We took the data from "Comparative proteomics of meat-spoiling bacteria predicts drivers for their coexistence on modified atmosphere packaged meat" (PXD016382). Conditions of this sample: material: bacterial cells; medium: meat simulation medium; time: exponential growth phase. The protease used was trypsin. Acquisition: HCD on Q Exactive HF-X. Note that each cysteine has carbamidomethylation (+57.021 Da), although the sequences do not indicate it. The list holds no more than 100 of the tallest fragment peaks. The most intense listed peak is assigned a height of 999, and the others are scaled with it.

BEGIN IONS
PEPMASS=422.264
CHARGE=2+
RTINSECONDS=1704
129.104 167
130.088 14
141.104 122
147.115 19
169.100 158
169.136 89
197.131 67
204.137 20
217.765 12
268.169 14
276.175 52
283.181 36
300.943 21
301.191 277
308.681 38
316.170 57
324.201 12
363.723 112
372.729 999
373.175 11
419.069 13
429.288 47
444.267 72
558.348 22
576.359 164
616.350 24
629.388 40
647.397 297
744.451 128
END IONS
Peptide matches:
1) VPAFKPGK 99%
Molecular formula: C41H66N10O9
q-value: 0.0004
Neutral mass: 842.513 Da
Order taken from the database: none
Peak annotations:
147.115 y1
204.137 y2
301.191 y3
429.288 y4
576.359 y5
647.397 y6
324.201 y6^2+
744.451 y7
372.729 y7^2+
197.131 b2
268.169 b3
129.104 y1-H2O
130.088 y1-NH3
283.181 y3-H2O
169.136 a2
141.104 internal PA-CO
169.100 internal PA
276.175 internal FK
316.170 internal PAF
444.267 internal PAFK